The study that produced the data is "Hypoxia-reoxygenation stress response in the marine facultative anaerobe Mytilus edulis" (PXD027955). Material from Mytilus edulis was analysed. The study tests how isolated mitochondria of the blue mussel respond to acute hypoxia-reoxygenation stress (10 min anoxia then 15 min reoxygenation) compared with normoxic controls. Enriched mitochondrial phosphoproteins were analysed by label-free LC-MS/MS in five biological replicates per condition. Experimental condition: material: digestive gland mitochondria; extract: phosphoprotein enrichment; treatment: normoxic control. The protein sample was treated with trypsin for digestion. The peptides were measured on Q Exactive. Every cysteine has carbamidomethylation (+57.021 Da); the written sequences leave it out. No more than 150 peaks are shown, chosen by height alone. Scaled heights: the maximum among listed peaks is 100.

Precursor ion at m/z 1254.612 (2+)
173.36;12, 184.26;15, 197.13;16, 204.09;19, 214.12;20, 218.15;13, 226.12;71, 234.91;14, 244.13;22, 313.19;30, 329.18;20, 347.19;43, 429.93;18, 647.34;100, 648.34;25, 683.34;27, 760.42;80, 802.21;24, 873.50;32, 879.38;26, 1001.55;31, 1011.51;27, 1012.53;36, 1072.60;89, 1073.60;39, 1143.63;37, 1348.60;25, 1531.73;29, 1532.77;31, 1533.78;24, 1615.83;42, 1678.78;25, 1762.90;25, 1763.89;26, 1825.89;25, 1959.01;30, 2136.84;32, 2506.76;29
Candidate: GSVAGDPVFM(+15.99)CDLAAQLLNSVEAK - 99%
Matched intensity: 61%; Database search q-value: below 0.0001; Neutral mass: 2507.209 Da
Labelled peaks: 647.34 (y6); 1072.60 (y10); 760.42 (y7); 226.12 (b3-H2O); 347.19 (y3); 1073.60 (y10+i); 1143.63 (y11); 873.50 (y8); 1001.55 (y9); 313.19 (internal-AQL); 1011.51 (y18²⁺); 683.34 (b8); 648.34 (y6+i); 1678.78 (y15); 1825.89 (y16); 244.13 (b3); 329.18 (y3-H2O); 197.13 (internal-PV); 218.15 (y2)